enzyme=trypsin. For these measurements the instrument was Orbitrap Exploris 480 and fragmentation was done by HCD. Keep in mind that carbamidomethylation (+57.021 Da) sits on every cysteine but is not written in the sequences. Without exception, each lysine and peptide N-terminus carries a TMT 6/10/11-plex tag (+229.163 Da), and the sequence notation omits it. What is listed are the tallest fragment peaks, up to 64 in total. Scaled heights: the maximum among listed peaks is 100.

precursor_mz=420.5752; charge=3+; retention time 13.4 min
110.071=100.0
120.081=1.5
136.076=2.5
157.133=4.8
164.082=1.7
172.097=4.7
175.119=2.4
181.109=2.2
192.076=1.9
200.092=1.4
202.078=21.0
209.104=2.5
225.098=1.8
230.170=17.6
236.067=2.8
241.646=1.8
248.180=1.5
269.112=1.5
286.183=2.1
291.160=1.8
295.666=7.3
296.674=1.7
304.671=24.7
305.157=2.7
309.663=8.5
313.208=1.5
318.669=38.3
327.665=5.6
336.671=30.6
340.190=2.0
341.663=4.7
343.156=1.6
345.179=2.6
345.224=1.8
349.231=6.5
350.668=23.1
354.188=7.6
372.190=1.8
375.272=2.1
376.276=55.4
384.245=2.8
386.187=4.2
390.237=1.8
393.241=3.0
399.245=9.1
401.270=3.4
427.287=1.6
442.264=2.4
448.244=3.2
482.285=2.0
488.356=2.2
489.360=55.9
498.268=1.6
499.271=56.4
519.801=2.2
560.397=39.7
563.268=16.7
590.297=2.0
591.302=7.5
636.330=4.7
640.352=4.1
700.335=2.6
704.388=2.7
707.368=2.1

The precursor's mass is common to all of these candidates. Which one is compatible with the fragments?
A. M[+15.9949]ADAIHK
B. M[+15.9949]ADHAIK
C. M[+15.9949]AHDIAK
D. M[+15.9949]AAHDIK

Which one? B, M[+15.9949]ADHAIK. The matched b and y ions number 5 for A, 10 for B, 6 for C and 5 for D.

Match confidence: probable, 90%
Labelled peaks: 376.276 (y1); 489.360 (y2); 560.397 (y3); 349.231 (y4++); 442.264 (y6++); 448.244 (b2); 563.268 (b3); 700.335 (b4); 350.668 (b4++); 386.187 (b5++); 384.245 (b2-CH4SO); 499.271 (b3-CH4SO); 636.330 (b4-CH4SO); 341.663 (b4-H2O++); 707.368 (b5-CH4SO); 399.245 (parent-CH4SO+++); 181.109 (internal-HA-CO); 209.104 (internal-HA); 110.071 (imm(H)); 230.170 (intact tag)